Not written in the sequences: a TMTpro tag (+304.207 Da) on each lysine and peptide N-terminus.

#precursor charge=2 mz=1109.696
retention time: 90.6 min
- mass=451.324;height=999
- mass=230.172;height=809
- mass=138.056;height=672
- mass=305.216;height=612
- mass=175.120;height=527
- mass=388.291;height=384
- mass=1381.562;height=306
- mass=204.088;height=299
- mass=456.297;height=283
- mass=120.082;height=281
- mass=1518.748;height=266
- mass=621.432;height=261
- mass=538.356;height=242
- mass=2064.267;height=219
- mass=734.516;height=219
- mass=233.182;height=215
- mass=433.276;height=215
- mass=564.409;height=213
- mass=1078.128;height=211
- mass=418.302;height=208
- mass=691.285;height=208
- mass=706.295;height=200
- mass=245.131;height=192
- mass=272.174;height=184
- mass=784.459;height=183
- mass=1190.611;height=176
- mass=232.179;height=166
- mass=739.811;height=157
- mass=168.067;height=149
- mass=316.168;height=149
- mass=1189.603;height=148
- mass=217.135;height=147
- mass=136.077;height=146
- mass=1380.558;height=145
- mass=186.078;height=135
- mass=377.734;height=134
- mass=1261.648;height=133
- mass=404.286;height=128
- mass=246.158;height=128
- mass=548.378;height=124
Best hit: QVYVDKLAELK (fairly high)
Modified residues: only the fixed ones
Molecular formula: C84[13C]21H175N17[15N]6O27
Bond coverage: 3 of 10
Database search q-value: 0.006
Species: Mus musculus
Residues the ladder does not order: V2-E9
Fragment matches: y1 +K 451.324; y2 +L 564.409; b1 +Q 433.276; imm Y 136.077; tag ion 305.216

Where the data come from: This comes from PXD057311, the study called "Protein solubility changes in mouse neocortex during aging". The sample was taken from Mus musculus. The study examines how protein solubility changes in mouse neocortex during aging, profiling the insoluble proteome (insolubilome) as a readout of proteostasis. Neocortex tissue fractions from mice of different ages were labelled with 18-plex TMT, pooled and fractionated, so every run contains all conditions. Sample details: run type: fraction series; material: neocortex; fraction: basic pH fraction 20. Proteolytic enzyme: trypsin. The peptide ions were fragmented by HCD; the mass spectrometer was Orbitrap Exploris 480.